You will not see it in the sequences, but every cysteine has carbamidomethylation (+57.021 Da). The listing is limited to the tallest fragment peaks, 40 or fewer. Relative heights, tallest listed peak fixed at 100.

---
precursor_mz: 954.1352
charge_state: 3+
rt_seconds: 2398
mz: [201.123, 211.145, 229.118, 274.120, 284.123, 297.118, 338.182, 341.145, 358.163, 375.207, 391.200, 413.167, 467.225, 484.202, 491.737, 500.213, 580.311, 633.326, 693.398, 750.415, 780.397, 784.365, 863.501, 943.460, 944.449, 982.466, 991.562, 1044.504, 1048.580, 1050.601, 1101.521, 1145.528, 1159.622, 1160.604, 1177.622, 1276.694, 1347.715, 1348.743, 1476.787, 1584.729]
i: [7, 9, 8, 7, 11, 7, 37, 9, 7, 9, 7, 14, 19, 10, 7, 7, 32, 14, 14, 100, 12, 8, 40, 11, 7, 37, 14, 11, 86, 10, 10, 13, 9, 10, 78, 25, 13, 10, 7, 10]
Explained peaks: 338.182 -> y2 +YR, 467.225 -> y3 +E, 580.311 -> y4 +L, 693.398 -> y5 +I, 750.415 -> y6 +G, 863.501 -> y7 +L, 991.562 -> y8 +Q, 1048.580 -> y9 +G, 1177.622 -> y10 +E, 1276.694 -> y11 +V, 1347.715 -> y12 +A, 1476.787 -> y13 +E, 391.200 -> b3 +FKD, 633.326 -> b5 +LE, 780.397 -> b6 +F, 943.460 -> b7 +Y, 1044.504 -> b8 +T, 1101.521 -> b9 +G, 1584.729 -> b14, 1159.622 -> y10-H2O, 1160.604 -> y10-NH3, 784.365 -> b14-NH3++, 201.123 -> int(DL-CO), 229.118 -> int(DL), 284.123 -> int(PGE), 341.145 -> int(GPGE), 358.163 -> int(DLE), 413.167 -> int(PGEE), 484.202 -> int(PGEEA)
Peptide candidates: {"FKDLEFYTGPGEEAVEGQLGILEYR": 0.99}
Mods: none
Precursor mass error: -4.5 ppm
Explained intensity: 84%
Bonds covered: 18 of 24
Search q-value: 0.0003

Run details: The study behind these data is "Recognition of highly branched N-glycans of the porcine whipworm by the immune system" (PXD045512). Sample from Trichuris suis. The proteins were cleaved with trypsin. Mass spectrometer used: Q Exactive.